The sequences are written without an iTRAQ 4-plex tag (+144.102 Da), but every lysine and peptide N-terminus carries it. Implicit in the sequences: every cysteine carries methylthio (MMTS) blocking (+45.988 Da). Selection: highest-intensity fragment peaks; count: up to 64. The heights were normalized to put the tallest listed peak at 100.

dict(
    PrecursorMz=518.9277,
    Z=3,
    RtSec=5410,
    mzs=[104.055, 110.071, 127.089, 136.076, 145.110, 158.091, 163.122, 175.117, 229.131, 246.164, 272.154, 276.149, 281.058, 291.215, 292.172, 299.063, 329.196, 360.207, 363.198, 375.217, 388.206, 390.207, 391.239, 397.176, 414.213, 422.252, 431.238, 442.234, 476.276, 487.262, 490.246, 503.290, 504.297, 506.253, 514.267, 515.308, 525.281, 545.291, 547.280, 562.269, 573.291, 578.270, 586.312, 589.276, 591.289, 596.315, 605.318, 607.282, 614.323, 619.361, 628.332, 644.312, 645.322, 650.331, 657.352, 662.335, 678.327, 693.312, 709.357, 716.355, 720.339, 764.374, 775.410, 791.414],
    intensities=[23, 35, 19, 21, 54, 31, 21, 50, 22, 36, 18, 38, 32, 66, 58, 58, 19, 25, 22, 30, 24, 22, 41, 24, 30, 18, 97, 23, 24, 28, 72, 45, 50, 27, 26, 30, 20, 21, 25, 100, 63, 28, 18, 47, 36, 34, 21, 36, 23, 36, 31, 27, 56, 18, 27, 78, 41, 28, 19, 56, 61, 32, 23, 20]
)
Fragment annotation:
| m/z | ion |
|---|---|
| 175.117 | y1 |
| 431.238 | y4 |
| 562.269 | y5 |
| 276.149 | b1 |
| 375.217 | b2 |
| 490.246 | b3 |
| 591.289 | b4 |
| 662.335 | b5 |
| 775.410 | b6 |
| 158.091 | y1-NH3 |
| 229.131 | y2-NH3 |
| 414.213 | y4-NH3 |
| 573.291 | b4-H2O |
| 644.312 | b5-H2O |
| 104.055 | immonium M |
| 145.110 | cleaved tag |
Candidate: MVDTALAM(+15.99)MGQAR (confidence 0.60) / MVDTALAMM(+15.99)GQAR (confidence 0.40)
Same sequence; the site is what is uncertain.
Precursor neutral mass: 1553.761 Da

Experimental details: The sample derives from Acidithiobacillus ferrooxidans ATCC 53993. Conditions of this sample: strain: ATCC 53993; material: cells; itraq mix: control (114), adapted to 100 mM CdSO4 (115), 60 min shock in 75 mM CdSO4 (116). Proteins were cut into peptides with trypsin. Data were collected on TripleTOF 5600.